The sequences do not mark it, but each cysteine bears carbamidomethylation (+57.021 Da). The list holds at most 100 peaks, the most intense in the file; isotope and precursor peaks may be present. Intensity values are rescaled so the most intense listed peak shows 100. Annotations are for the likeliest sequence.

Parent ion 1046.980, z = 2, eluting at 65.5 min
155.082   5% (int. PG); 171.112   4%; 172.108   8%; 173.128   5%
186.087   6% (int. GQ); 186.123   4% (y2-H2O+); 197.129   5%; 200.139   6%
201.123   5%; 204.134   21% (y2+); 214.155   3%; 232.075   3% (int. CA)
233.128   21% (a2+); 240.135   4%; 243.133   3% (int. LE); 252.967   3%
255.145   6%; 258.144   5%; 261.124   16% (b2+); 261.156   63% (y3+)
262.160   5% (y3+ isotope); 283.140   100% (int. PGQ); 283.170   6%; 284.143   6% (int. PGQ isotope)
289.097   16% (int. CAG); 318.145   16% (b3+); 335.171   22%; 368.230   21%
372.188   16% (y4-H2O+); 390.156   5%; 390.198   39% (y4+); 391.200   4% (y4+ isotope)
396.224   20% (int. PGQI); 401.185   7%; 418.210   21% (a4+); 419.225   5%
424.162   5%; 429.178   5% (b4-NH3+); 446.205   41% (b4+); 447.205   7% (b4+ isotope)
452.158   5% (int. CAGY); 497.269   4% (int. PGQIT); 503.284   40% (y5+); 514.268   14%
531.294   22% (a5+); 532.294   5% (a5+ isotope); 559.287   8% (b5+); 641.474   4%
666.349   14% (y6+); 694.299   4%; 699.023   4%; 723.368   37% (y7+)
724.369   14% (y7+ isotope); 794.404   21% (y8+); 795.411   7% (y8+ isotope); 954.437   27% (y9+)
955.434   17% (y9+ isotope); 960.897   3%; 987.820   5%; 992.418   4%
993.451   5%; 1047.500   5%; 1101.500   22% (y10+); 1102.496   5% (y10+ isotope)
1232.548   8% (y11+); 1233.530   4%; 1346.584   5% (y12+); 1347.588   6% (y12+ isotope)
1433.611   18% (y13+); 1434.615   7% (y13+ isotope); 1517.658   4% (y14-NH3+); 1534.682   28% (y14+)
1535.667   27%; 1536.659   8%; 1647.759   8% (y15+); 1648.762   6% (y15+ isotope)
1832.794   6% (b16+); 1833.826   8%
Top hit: YPGQITSNMFCAGYLEGGK
Certainty: 0.99
Alternatives: nothing close
Modifications: only the fixed ones
Formula: C92H137N23O29S2
Theoretical neutral mass: 2091.9394 Da
Explained intensity: 78%
Bond coverage: 16 of 18
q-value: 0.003
Observed mass: 2091.945 Da
Termini: one end was not made by the enzyme
Residues the ladder does not order: Y1-P2, G18-K19

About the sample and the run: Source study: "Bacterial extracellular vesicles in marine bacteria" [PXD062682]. The sample: organism: marine metagenome; setting: surface seawater, about 6 m depth, South Pacific Ocean. Digestion: trypsin. Note that the data were acquired on Q Exactive HF with HCD fragmentation.